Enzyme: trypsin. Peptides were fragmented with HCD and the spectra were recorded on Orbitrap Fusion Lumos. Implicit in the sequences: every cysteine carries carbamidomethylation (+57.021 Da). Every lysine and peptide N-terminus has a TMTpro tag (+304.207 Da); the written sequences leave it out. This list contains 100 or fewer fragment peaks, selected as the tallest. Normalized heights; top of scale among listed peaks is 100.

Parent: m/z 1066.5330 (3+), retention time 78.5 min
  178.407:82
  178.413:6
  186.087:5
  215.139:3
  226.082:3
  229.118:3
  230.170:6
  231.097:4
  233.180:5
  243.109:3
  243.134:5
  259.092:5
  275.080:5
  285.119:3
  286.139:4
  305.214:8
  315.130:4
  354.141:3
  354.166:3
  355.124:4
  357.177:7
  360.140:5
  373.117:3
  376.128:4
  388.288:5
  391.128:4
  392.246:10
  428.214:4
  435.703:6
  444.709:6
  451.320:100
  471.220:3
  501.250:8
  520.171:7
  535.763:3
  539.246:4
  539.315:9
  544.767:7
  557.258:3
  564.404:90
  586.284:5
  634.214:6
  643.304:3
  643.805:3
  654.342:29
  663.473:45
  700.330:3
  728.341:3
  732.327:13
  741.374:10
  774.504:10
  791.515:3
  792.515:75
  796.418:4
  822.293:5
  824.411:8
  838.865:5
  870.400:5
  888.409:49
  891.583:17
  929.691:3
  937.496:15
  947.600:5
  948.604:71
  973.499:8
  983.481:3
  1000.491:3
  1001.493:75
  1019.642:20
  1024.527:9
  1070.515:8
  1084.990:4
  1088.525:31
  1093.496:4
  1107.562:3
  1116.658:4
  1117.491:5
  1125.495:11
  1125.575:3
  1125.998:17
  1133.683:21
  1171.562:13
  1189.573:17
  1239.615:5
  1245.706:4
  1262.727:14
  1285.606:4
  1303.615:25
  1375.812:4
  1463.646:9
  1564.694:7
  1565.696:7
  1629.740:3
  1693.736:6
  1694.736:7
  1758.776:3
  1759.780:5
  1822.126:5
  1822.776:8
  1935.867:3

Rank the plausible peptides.
SFDSM(+15.99)ISTNCTEELENAGVEVLK (99%)

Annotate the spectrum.
451.320 y1 | 564.404 y2 | 663.473 y3 | 792.515 y4 | 891.583 y5 | 948.604 y6 | 1019.642 y7 | 1133.683 y8 | 1262.727 y9 | 1375.812 y10 | 392.246 b1 | 539.315 b2 | 654.342 b3 | 741.374 b4 | 888.409 b5 | 1001.493 b6 | 1088.525 b7 | 1189.573 b8 | 1303.615 b9 | 1463.646 b10 | 1564.694 b11 | 1693.736 b12 | 1822.776 b13 | 1935.867 b14 | 774.504 y4-H2O | 1116.658 y8-NH3 | 1245.706 y9-NH3 | 824.411 b5-CH4SO | 870.400 b5-H2O | 937.496 b6-CH4SO | 983.481 b6-H2O | 1024.527 b7-CH4SO | 1070.515 b7-H2O | 1125.575 b8-CH4SO | 1171.562 b8-H2O | 1239.615 b9-CH4SO | 1285.606 b9-H2O | 1629.740 b12-CH4SO | 1758.776 b13-CH4SO | 973.499 a6 | 186.087 int(NA) | 215.139 int(EL-CO) | 229.118 int(VE) | 231.097 int(TE) | 243.109 int(NAG) | 243.134 int(EL) | 259.092 int(EE) | 275.080 int(NC) | 286.139 int(GVE) | 315.130 int(ENA) | 357.177 int(LEN) | 360.140 int(TEE) | 373.117 int(CTE-H2O) | 376.128 int(TNC) | 391.128 int(CTE) | 428.214 int(LENA) | 520.171 int(CTEE) | 305.214 intact tag | 1565.696 b11 13C | 1694.736 b12 13C | 1759.780 b13-CH4SO 13C

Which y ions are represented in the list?
y1, y2, y3, y4, y5, y6, y7, y8, y9 and y10.

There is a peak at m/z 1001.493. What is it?
m/z 1001.493 is assigned as b6, that is, the first 6 residues (SFDSMI), charge 1+.